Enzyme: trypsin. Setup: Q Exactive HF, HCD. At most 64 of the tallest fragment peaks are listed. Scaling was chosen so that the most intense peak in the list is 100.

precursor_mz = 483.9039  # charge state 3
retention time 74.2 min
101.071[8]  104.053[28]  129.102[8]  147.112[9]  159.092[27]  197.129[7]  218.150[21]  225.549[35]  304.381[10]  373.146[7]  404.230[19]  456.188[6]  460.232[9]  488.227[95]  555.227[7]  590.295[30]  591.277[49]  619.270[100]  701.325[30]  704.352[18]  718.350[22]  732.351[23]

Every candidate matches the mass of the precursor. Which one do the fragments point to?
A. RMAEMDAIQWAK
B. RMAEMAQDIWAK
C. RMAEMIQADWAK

C: RMAEMIQADWAK.

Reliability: 99%
Fragment annotation: {"101.071": "immonium Q", "104.053": "immonium M", "129.102": "y1-H2O", "147.112": "y1", "159.092": "immonium W", "218.150": "y2", "404.230": "y3", "460.232": "a4", "488.227": "b4", "590.295": "y5", "591.277": "a5", "619.270": "b5", "701.325": "y6-NH3", "718.350": "y6", "732.351": "b6"}